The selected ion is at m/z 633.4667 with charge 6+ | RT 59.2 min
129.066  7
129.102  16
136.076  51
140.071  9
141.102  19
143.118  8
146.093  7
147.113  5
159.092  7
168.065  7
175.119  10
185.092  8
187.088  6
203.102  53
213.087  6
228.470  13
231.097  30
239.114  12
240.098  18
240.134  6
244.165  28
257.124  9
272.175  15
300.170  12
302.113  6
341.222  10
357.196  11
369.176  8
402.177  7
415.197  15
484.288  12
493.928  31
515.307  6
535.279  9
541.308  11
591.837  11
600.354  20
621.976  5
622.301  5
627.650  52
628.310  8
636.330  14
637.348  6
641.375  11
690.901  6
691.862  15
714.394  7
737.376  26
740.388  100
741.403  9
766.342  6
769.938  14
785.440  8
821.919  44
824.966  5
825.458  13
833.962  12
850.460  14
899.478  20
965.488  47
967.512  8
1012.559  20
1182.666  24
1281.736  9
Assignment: VKDEYMVAEYAVEMPHSSVGGSHLEDASGEIHPPK 0.60
Identified fragments: 129.10 is y1-H2O+ | 136.08 is imm. Y | 147.11 is y1+ | 244.17 is y2+ | 341.22 is y3+ | 766.34 is b6+
Probable second peptide in the scan: LWDLTTGTTTR [z=2] - 175.12 is y1+ | 300.17 is b2+ | 415.20 is b3+ | 535.28 is y5+ | 636.33 is y6+ | 737.38 is y7+ | 850.46 is y8+ | 965.49 is y9+

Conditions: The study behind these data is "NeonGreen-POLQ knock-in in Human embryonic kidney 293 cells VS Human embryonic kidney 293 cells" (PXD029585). The sample was sourced from Homo sapiens. Sample details: strain: HEK-293T; material: nuclear extract; extract: mNeonGreen-Trap immunoprecipitation. The peptides result from digestion with trypsin. For these measurements the instrument was Orbitrap Exploris 480 and fragmentation was done by HCD.